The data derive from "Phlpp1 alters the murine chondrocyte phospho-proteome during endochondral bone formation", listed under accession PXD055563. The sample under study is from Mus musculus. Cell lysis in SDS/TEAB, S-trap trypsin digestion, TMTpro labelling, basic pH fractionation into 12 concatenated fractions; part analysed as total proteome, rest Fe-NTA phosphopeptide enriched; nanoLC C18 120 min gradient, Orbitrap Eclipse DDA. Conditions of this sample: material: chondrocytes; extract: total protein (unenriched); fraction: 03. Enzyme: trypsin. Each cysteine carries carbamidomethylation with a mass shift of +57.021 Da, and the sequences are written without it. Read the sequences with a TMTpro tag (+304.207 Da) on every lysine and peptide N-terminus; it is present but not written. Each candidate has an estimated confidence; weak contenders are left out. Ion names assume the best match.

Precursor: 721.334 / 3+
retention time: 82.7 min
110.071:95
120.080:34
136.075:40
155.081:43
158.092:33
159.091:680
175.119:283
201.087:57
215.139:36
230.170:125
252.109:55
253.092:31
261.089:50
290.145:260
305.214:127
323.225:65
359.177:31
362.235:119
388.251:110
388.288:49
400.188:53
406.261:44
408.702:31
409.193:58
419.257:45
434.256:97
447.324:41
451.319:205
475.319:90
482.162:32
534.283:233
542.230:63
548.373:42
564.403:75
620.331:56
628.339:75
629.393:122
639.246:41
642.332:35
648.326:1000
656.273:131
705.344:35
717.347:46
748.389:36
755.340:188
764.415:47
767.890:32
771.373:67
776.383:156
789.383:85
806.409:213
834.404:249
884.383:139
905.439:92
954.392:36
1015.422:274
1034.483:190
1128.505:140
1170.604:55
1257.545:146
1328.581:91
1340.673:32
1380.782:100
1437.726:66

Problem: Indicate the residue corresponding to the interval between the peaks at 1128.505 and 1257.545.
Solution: The difference is 129.040, which corresponds to glutamate (E), residue mass 129.043.

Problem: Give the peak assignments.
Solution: 648.326 is b4; 159.091 is W immonium; 175.119 is y1; 1015.422 is y8; 290.145 is y2; 834.404 is b5; 534.283 is b3; 806.409 is a5; 1034.483 is b7; 755.340 is y6; 1257.545 is y10; 1128.505 is y9; 884.383 is y7; 656.273 is y5; 305.214 is tag ion; 362.235 is b1; 110.071 is H immonium; 905.439 is b6; 1328.581 is y11; 542.230 is y4; 201.087 is AE internal; 620.331 is a4; 252.109 is NH internal; 261.089 is ME internal; 419.257 is b2; 639.246 is y5-NH3; 158.092 is y1-NH3; 482.162 is NHDD internal; 253.092 is HD internal

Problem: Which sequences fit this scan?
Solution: GGDNWAELMEVNHDDR
Certainty: confident

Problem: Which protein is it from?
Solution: Ankyrin repeat domain-containing protein 13A (Ankrd13a, Q80UP5), residues 180 to 195.